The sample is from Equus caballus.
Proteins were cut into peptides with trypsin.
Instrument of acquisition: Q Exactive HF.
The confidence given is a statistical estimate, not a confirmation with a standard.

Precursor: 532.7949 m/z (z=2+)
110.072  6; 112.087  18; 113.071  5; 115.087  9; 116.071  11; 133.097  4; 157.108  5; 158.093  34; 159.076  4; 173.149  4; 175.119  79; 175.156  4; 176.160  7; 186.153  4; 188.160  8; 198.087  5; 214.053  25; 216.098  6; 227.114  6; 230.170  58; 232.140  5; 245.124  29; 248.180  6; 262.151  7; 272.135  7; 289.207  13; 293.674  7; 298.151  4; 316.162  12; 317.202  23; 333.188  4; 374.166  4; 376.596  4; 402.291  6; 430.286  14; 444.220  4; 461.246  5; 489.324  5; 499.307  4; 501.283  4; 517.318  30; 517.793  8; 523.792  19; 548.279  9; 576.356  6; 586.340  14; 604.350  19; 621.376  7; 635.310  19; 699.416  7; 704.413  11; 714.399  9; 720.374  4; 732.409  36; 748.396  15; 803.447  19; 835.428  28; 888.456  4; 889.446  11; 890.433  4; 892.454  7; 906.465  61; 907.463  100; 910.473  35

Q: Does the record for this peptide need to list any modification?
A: Reportable modification: yes; a TMT 6/10/11-plex tag on the N-terminus.

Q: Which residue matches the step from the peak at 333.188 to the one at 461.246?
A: With a residue mass of 128.059, glutamine (Q) matches the gap of 128.058.

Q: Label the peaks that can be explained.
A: 175.119 (y1 +R), 262.151 (y2 +S), 333.188 (y3 +A), 461.246 (y4 +Q), 548.279 (y5 +S), 635.310 (y6 +S), 748.396 (y7 +L), 317.202 (b1 +[TMT6plex]-S), 430.286 (b2 +L), 517.318 (b3 +S), 604.350 (b4 +S), 732.409 (b5 +Q), 803.447 (b6 +A), 157.108 (y1-H2O), 158.093 (y1-NH3), 245.124 (y2-NH3), 316.162 (y3-NH3), 444.220 (y4-NH3), 499.307 (b3-H2O), 586.340 (b4-H2O), 714.399 (b5-H2O), 289.207 (a1), 402.291 (a2), 489.324 (a3), 576.356 (a4), 704.413 (a5), 523.792 (precursor-H2O²⁺), 159.076 (internal AS), 198.087 (internal SQ-H2O), 216.098 (internal SQ), 374.166 (internal SSQA), 112.087 (Imm-R-NH3), 230.170 (tag ion)

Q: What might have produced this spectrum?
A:
1. [TMT6plex]-SLSSQASR (prob. 99%)

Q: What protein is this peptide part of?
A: protein-ribulosamine 3-kinase (FN3KRP, F6UZE0), residues 95 to 102.

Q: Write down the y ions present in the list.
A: y1, y2, y3, y4, y5, y6 and y7.

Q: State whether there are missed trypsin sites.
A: Zero.